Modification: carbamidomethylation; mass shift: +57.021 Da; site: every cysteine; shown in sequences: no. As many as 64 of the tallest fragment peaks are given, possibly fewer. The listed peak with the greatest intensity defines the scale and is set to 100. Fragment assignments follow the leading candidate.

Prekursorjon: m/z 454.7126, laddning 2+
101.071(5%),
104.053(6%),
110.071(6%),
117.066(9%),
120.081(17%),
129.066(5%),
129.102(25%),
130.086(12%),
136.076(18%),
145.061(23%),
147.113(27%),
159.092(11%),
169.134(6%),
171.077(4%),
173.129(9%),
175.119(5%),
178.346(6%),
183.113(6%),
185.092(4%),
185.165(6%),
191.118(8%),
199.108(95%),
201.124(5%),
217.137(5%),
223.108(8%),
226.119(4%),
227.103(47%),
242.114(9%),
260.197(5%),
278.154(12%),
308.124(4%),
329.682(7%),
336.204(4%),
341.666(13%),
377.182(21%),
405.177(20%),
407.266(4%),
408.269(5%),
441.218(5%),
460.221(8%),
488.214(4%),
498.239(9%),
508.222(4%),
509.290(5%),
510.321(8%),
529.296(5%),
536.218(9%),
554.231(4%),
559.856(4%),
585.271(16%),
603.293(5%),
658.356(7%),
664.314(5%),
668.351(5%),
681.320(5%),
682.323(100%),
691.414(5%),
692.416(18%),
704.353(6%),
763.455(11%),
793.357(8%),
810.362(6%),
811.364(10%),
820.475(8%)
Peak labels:
147.113,y1
278.154,y2
441.218,y3
498.239,y4
585.271,y5
682.323,y6
341.666,y6^2
811.364,y7
227.103,b2
129.102,y1-H2O
130.086,y1-NH3
664.314,y6-H2O
793.357,y7-H2O
199.108,a2
117.066,internal SG-CO
145.061,internal SG
185.092,internal PS
242.114,internal PSG
308.124,internal SGY
405.177,internal PSGY
536.218,internal PSGYM
104.053,imm. M
136.076,imm. Y
Peptide matches:
#1 PEPSGYMK | 99%
Mods: none | Molecular formula: C40H61N9O13S | Explained intensity: 63% | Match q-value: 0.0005 | Precursor neutral mass: 907.411 Da

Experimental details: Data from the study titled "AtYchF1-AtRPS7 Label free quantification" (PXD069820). Derived from Arabidopsis thaliana. Recorded for this sample: material: whole seedlings; time: 11 days old. The peptides result from digestion with trypsin. Mass spectrometer: Orbitrap Fusion Lumos. Fragmentation method: HCD.